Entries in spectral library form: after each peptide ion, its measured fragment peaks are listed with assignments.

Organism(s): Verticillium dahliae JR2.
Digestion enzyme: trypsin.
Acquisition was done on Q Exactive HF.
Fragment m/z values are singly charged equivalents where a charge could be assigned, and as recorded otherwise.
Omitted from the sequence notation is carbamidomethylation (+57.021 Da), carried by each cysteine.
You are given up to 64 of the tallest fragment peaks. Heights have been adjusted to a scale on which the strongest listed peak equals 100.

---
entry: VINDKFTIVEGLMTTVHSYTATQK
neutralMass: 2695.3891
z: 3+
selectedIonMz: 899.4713
mz_values: [2695.379,1979.998,1765.865,1537.763,1367.656,1330.709,1329.722,1236.630,1236.620,1218.609,1216.661,1216.653,1135.578,1117.577,1064.534,1034.527,1030.591,1004.498,935.459,931.521,917.453,913.519,906.418,818.443,798.401,780.383,719.369,717.392,711.364,699.377,606.289,570.320,568.289,548.306,505.242,447.256,442.231,427.139,399.225,376.220,358.173,344.198,343.161,341.145,340.160,327.204,323.133,286.139,277.117,275.171,258.144,257.161,253.093,249.124,244.130,240.133,230.113,230.077,229.118,226.118,215.139,213.160,187.144,185.165]
intensity_values: [16,10,14,15,22,7,10,7,42,6,15,32,31,12,10,30,10,10,100,28,12,10,13,24,60,9,9,27,20,11,6,9,7,22,10,12,18,8,6,20,18,11,6,9,7,11,11,11,7,12,18,10,15,6,7,8,8,8,6,8,7,39,7,70]
ann: [null,"y18","y16","y14","y12",null,"b12",null,"y11","y11-18","b11",null,"y10","y10-18",null,"y9","b9",null,"y8","b8","y8-18","b8-18",null,"b7","y7","y7-18",null,"b6","y6","b6-18",null,"b5","y10(2+)","y5","internal NDKF","y4","b4",null,"internal IVEG","y3","internal NDK",null,"internal IND",null,null,"b3",null,"internal VEG",null,"y2","y2-17","y2-18",null,"internal FT","internal DK",null,"internal TQ","internal ND","internal VE",null,"internal TI","b2","internal TI-28","a2"]
Probability: 99%